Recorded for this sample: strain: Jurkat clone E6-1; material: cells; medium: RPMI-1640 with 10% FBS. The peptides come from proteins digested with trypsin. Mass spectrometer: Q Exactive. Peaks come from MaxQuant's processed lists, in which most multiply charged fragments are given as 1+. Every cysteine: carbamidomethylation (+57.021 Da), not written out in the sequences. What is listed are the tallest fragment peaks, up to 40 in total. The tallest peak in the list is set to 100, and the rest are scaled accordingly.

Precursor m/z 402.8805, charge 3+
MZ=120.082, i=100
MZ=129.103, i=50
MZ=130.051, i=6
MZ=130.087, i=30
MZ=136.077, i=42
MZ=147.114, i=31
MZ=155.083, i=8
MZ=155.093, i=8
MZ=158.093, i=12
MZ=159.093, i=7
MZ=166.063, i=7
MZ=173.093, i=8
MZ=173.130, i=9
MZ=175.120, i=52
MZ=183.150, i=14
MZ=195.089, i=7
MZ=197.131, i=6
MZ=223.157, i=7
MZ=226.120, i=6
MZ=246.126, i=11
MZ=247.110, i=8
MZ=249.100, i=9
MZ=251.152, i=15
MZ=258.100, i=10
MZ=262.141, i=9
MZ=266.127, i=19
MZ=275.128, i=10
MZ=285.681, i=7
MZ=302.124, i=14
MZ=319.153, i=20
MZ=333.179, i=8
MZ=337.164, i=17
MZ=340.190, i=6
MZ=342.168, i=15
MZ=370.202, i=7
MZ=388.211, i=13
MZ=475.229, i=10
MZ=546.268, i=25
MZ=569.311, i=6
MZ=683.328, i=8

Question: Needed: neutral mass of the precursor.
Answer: 1205.620 Da, from (m/z − 1.00728) × 3.

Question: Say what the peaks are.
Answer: 120.082 imm F | 129.103 y1-H2O+ | 130.087 y1-NH3+ | 147.114 y1+ | 223.157 a2+ | 251.152 b2+ | 262.141 y2+ | 333.179 y3+ | 340.190 internal PLE | 370.202 b3-H2O+ | 388.211 b3+

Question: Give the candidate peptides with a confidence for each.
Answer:
1. LHHPLEFADK, 99%

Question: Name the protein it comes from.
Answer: Rho GTPase-activating protein 32 (ARHGAP32, A7KAX9), residues 1224 to 1233.

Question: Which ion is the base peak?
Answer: The m/z 120.082 peak is imm F, meaning the immonium ion of phenylalanine.